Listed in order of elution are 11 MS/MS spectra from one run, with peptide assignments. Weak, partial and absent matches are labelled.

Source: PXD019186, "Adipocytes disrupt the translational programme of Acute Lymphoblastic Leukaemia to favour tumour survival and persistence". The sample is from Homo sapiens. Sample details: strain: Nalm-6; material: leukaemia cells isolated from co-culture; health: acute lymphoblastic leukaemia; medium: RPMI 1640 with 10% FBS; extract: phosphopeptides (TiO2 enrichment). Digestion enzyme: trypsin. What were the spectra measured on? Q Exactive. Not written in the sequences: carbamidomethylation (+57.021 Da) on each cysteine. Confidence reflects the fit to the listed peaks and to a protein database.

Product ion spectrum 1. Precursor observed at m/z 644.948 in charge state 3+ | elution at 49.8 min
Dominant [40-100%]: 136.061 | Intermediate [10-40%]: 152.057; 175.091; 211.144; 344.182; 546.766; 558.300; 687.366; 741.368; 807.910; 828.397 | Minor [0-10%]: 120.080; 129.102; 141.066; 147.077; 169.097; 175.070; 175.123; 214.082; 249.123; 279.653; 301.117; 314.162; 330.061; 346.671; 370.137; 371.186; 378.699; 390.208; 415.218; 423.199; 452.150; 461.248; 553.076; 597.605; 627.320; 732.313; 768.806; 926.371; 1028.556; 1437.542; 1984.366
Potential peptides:
1. SSGSSSSGLGTVSNS[Phospho]PASQR (confidence 90%)
Mods: phosphorylation on S15
Theoretical neutral mass: 1931.8222 Da
Organism: Homo sapiens
Fragment ions:
- 147.077: a2
- 175.070: b2
- 214.082: b3-H2O
- 279.653: y5^2
- 301.117: b4-H2O
- 314.162: y6-H3PO4^2
- 371.186: y7-H3PO4^2
- 390.208: y3
- 461.248: y4
- 558.300: y5
- 627.320: y6-H3PO4
- 732.313: b9-H2O
- 741.368: y7-H3PO4
- 828.397: y8-H3PO4
- 926.371: y8

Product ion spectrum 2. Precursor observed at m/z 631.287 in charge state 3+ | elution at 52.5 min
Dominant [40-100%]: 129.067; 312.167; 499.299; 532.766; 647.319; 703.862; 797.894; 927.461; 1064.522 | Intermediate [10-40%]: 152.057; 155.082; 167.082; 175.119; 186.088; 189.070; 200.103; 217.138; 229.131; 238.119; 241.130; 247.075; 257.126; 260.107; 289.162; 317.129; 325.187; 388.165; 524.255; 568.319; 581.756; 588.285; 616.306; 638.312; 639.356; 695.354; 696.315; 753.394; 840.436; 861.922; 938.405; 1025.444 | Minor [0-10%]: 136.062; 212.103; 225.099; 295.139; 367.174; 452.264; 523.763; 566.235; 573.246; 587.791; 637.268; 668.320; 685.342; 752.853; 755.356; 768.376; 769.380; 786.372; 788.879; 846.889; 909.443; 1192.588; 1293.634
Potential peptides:
1. AGAGMITQHSSNAS[Phospho]PINR (confidence 99%)
Mods: phosphorylation on S14
Theoretical neutral mass: 1890.8408 Da
Organism: Homo sapiens
Fragment ions:
- 129.067: b2
- 175.119: y1
- 186.088: int. NA
- 189.070: int. GM
- 200.103: b3
- 225.099: int. HS
- 229.131: a4
- 257.126: b4
- 260.107: int. AGM
- 289.162: y2
- 317.129: int. GAGM
- 325.187: int. PIN
- 367.174: int. TQH
- 388.165: b5
- 499.299: y4
- 532.766: y10-H3PO4^2
- 568.319: y5-H3PO4
- 573.246: y10-NH3^2
- 581.756: y10^2
- 637.268: y11-NH3^2
- 639.356: y6-H3PO4
- 647.319: y12-H3PO4^2
- 696.315: y12^2
- 703.862: y13-H3PO4^2
- 752.853: y13^2
- 753.394: y7-H3PO4
- 769.380: y14-H3PO4^2
- 797.894: y15-H3PO4^2
- 840.436: y8-H3PO4
- 846.889: y15^2
- 861.922: y17-H3PO4^2
- 927.461: y9-H3PO4
- 938.405: y8
- 1025.444: y9
- 1064.522: y10-H3PO4
- 1192.588: y11-H3PO4
- 1293.634: y12-H3PO4

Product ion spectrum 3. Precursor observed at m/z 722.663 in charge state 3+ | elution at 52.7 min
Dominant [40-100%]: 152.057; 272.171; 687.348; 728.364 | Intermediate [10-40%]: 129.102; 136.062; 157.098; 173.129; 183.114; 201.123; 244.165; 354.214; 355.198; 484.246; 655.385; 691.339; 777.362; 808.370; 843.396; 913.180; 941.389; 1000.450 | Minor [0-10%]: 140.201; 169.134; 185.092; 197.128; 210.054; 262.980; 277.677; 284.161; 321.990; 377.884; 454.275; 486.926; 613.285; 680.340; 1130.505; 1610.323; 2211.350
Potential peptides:
1. SPVAEEPGGGGSSSSEAKLS[Phospho]PR (confidence 90%)
Mods: phosphorylation on S20
Theoretical neutral mass: 2164.9638 Da
Organism: Homo sapiens
Fragment ions:
- 157.098: a2
- 185.092: b2
- 272.171: y2
- 284.161: b3
- 355.198: b4
- 454.275: y4-H3PO4
- 484.246: b5
- 613.285: b6
- 680.340: y5
- 728.364: y16-H3PO4^2
- 777.362: y16^2

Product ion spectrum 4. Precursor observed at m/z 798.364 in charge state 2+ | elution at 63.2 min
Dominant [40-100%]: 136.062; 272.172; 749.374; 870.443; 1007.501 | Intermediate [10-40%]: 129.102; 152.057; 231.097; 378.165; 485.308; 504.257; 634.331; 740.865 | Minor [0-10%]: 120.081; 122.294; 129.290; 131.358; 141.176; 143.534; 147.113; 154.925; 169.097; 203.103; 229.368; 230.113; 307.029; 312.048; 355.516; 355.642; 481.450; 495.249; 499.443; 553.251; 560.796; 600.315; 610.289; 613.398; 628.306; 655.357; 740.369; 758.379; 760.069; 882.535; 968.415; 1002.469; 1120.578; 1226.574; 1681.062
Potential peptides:
1. TEFLHSQNSLS[Phospho]PR (confidence 90%)
2. TEFLHSQNS[Phospho]LSPR (confidence 5%)
Localization is not certain.
Mods: phosphorylation on S11
Theoretical neutral mass: 1594.7141 Da
Organism: Homo sapiens
Fragment ions, assuming the first:
- 120.081: imm(F)
- 203.103: a2
- 231.097: b2
- 272.172: y2
- 378.165: b3
- 504.257: y9-H3PO4^2
- 560.796: y10-H3PO4^2
- 600.315: a5
- 628.306: b5
- 634.331: y11-H3PO4^2
- 655.357: y6-H3PO4
- 749.374: p-H3PO4^2
- 870.443: y8-H3PO4
- 968.415: y8
- 1007.501: y9-H3PO4
- 1120.578: y10-H3PO4
- 1226.574: b11-H3PO4

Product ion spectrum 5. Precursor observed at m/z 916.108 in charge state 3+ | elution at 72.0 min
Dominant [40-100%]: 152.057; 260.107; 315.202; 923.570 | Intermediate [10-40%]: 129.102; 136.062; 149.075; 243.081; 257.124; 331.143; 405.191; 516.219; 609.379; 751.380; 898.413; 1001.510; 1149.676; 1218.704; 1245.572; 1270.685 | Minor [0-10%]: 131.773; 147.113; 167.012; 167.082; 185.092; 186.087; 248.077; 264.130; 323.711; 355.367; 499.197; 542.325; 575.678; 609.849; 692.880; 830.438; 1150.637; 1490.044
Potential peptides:
1. MQAGQISVQSSEPSS[Phospho]PEPGKVNIPAK (confidence 70%)
2. MQAGQISVQSSEPS[Phospho]SPEPGKVNIPAK (confidence 10%)
3. MQAGQISVQSS[Phospho]EPSSPEPGKVNIPAK (confidence 5%)
Localization is not certain.
Organism: Homo sapiens
Fragment ions, assuming the first:
- 129.102: y1-H2O
- 147.113: y1
- 167.082: int. PS-H2O
- 185.092: int. PS
- 186.087: int. GQ
- 243.081: b2-NH3
- 257.124: int. QAG
- 260.107: b2
- 315.202: y3
- 331.143: b3
- 499.197: b5-NH3
- 516.219: b5
- 542.325: y5
- 609.849: y12-H3PO4^2
- 923.570: y9
- 1149.676: y11
- 1218.704: y12-H3PO4

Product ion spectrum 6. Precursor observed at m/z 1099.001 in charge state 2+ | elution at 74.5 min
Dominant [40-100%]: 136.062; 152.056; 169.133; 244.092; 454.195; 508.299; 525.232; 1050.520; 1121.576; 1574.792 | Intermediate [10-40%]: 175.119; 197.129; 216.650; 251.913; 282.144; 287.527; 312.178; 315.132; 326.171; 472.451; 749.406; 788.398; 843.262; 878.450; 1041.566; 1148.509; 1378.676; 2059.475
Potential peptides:
1. [Gln->pyro-Glu]-QVAGDAPVEQATAETAS[Phospho]PVHR (confidence 95%)
2. [Gln->pyro-Glu]-QVAGDAPVEQATAET[Phospho]ASPVHR (confidence 5%)
Localization is not certain.
Mods: cyclisation to pyroglutamate on the N-terminus and phosphorylation on S17
Theoretical neutral mass: 2195.9848 Da
Organism: Homo sapiens
Fragment ions, assuming the first:
- 169.133: int. PV-CO
- 175.119: y1
- 197.129: int. PV
- 244.092: int. AGD
- 282.144: b3
- 312.178: y2
- 315.132: int. AGDA
- 326.171: int. PVE
- 454.195: b5
- 508.299: y4
- 525.232: b6
- 749.406: y7-H3PO4
- 878.450: y8-H3PO4
- 1121.576: y11-H3PO4
- 1148.509: y10
- 1378.676: y13-H3PO4
- 1574.792: y15-H3PO4

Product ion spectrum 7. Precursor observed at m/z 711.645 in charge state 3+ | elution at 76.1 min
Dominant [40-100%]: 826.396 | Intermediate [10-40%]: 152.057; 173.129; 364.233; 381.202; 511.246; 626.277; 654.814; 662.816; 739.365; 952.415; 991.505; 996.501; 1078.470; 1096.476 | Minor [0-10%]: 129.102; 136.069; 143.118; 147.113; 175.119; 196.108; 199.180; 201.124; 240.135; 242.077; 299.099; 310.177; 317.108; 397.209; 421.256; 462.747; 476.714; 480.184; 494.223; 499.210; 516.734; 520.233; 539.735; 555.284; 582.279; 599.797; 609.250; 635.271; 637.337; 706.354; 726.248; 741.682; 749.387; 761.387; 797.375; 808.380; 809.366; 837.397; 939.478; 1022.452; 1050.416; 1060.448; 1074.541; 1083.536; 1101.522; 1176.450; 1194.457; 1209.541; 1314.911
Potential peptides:
1. IIHGSES[Phospho]MDSGISLDNSYK (confidence 90%)
2. IIHGS[Phospho]ESMDSGISLDNSYK (confidence 10%)
Localization is not certain.
Mods: phosphorylation on S7
Theoretical neutral mass: 2131.9133 Da
Organism: Homo sapiens
Fragment ions, assuming the first:
- 129.102: y1-H2O
- 147.113: y1
- 173.129: int. IS-CO
- 199.180: a2
- 201.124: int. IS
- 299.099: int. DNS-H2O
- 310.177: y2
- 317.108: int. DNS
- 364.233: b3
- 397.209: y3
- 421.256: b4
- 476.714: b9-H3PO4^2
- 494.223: y4-NH3
- 511.246: y4
- 520.233: b10-H3PO4^2
- 609.250: y5-NH3
- 626.277: y5
- 637.337: b6
- 706.354: b7-H3PO4
- 739.365: y6
- 808.380: y7-H2O
- 809.366: y7-NH3
- 826.396: y7
- 837.397: b8-H3PO4
- 939.478: y8
- 952.415: b9-H3PO4
- 996.501: y9
- 1050.416: b9
- 1083.536: y10
- 1096.476: b11-H3PO4
- 1176.450: b11-H2O
- 1194.457: b11
- 1209.541: b12-H3PO4

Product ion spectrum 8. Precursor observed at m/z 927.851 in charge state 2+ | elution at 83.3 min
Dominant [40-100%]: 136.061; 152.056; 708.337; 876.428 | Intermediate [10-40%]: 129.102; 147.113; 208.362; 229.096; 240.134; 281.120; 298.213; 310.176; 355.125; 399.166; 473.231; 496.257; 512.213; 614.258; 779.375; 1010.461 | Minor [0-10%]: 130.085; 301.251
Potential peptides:
1. ATSSS[Phospho]NPSS[Phospho]PAPDWYK (confidence 40%)
2. ATSS[Phospho]SNPSS[Phospho]PAPDWYK (confidence 15%)
3. ATS[Phospho]SSNPSS[Phospho]PAPDWYK (confidence 10%)
4. AT[Phospho]SSSNPSS[Phospho]PAPDWYK (confidence 10%)
Localization is not certain.
Fragment ions, assuming the first:
- 129.102: y1-H2O
- 130.085: y1-NH3
- 147.113: y1
- 310.176: y2
- 399.166: int. PDW
- 473.231: y8-H3PO4^2
- 496.257: y3
- 614.258: y10^2
- 708.337: y5
- 779.375: y6
- 876.428: y7

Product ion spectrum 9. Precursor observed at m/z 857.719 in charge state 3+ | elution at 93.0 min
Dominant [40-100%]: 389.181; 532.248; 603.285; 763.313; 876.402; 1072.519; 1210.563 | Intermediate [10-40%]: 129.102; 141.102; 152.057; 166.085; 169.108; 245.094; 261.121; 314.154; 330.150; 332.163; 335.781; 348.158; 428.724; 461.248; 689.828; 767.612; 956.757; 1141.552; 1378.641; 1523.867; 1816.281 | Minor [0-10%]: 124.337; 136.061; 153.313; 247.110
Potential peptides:
1. VM[Oxidation]TIPYQPMPASS[Phospho]PVICAGGQDR (confidence 80%)
2. VM[Oxidation]TIPYQPMPAS[Phospho]SPVICAGGQDR (confidence 5%)
Localization is not certain.
Organism: Homo sapiens
Fragment ions, assuming the first:
- 247.110: b2
- 261.121: int. PY
- 330.150: b3-H2O
- 348.158: b3
- 389.181: int. PYQ
- 461.248: b4
- 532.248: y5
- 603.285: y6
- 763.313: y7
- 876.402: y8
- 1072.519: y10
- 1141.552: y11-H3PO4

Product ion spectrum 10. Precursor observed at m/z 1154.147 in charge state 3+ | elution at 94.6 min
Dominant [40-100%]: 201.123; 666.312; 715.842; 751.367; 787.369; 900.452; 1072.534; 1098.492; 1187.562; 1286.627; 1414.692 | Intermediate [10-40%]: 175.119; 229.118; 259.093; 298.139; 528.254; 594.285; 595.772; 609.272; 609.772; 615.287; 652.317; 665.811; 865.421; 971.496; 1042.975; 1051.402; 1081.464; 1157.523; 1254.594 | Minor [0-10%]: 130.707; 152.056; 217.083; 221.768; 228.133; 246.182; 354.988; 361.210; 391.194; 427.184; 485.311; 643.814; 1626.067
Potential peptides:
1. DISEGGES[Phospho]PVVQS[Phospho]DEEEVQVDTALATSHTDR (confidence 85%)
2. DIS[Phospho]EGGESPVVQS[Phospho]DEEEVQVDTALATSHTDR (confidence 10%)
Localization is not certain.
Mods: phosphorylation on S8 and phosphorylation on S13
Theoretical neutral mass: 3459.4240 Da
Organism: Homo sapiens
Fragment ions, assuming the first:
- 175.119: y1
- 201.123: a2
- 217.083: int. SE
- 228.133: int. VQ
- 229.118: b2
- 259.093: int. EE
- 298.139: b3-H2O
- 391.194: y3
- 427.184: b4-H2O
- 528.254: y4
- 594.285: y11^2
- 615.287: y5
- 643.814: y12^2
- 787.369: y7
- 900.452: y8
- 971.496: y9
- 1042.975: y19-H3PO4^2
- 1051.402: b10
- 1072.534: y10
- 1187.562: y11
- 1254.594: y23-H3PO4^2
- 1286.627: y12
- 1414.692: y13

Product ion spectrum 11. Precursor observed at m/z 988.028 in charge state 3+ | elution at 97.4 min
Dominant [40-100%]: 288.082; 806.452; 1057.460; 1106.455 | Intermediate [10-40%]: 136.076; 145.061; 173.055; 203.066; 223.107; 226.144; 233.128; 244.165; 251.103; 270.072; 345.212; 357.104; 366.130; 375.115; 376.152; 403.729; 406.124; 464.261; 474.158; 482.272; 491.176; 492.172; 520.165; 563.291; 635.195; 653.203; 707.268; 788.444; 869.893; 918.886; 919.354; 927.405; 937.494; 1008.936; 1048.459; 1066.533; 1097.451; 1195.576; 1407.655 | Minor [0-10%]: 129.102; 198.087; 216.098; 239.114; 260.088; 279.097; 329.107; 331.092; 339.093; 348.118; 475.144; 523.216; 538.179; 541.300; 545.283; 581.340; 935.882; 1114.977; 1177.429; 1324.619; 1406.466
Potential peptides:
1. DGDSYDPYDFS[Phospho]DT[Phospho]EEEMPQVHTPK (confidence 65%)
2. DGDSYDPY[Phospho]DFSDT[Phospho]EEEMPQVHTPK (confidence 20%)
3. DGDSYDPY[Phospho]DFS[Phospho]DTEEEMPQVHTPK (confidence 15%)
Localization is not certain.
Organism: Homo sapiens
Fragment ions, assuming the first:
- 129.102: y1-H2O
- 136.076: imm(Y)
- 145.061: a2
- 173.055: b2
- 203.066: int. DS
- 223.107: int. SY-CO
- 233.128: y4-NH3^2
- 239.114: int. HT
- 244.165: y2
- 251.103: int. SY
- 260.088: a3
- 270.072: b3-H2O
- 279.097: int. YD
- 288.082: b3
- 345.212: y3
- 348.118: int. DSY-H2O
- 357.104: b4-H2O
- 366.130: int. DSY
- 375.115: b4
- 376.152: int. YDP
- 403.729: y7^2
- 464.261: y4-H2O
- 482.272: y4
- 491.176: int. DPYD
- 520.165: b5-H2O
- 523.216: int. PYDF
- 538.179: b5
- 563.291: int. PQVHT
- 581.340: y5
- 635.195: b6-H2O
- 653.203: b6
- 788.444: y7-H2O
- 806.452: y7
- 918.886: y15-H3PO4^2
- 937.494: y8
- 1066.533: y9
- 1106.455: y18-H3PO4^2
- 1195.576: y10
- 1324.619: y11
- 1407.655: y12-H3PO4